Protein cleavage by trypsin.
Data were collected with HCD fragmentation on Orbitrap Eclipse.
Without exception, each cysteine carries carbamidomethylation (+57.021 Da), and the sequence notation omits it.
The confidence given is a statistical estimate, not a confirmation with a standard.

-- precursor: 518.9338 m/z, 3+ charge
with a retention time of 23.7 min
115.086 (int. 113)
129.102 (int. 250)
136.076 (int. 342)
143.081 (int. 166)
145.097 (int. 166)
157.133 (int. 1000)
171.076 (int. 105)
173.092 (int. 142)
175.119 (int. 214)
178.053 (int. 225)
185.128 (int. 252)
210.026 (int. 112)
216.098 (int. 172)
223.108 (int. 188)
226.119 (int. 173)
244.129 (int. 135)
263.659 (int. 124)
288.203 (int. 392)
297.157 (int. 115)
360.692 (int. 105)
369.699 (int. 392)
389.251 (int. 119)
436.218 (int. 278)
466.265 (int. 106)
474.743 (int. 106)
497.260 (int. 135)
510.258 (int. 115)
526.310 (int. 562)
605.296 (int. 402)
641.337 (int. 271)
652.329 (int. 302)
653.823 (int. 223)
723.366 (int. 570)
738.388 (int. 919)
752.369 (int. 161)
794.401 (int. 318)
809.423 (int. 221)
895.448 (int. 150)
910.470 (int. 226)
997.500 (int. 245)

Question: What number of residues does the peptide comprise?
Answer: The peptide is 15 residues long.

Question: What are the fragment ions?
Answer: 145.097 is internal-TA-28, 157.133 is a2, 173.092 is internal-TA, 175.119 is y1, 185.128 is b2, 216.098 is internal-TN, 263.659 is y4^2+, 288.203 is y2, 360.692 is y6-18^2+, 369.699 is y6^2+, 389.251 is y3, 526.310 is y4, 641.337 is y5, 738.388 is y6, 809.423 is y7, 910.470 is y8, 997.500 is y9

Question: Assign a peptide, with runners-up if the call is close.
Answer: ALGTNTSTAPN[Deamidated]HTLR 99%

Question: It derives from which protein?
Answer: E3 SUMO-protein ligase RanBP2 (Ranbp2, Q9ERU9), residues 1301 to 1315.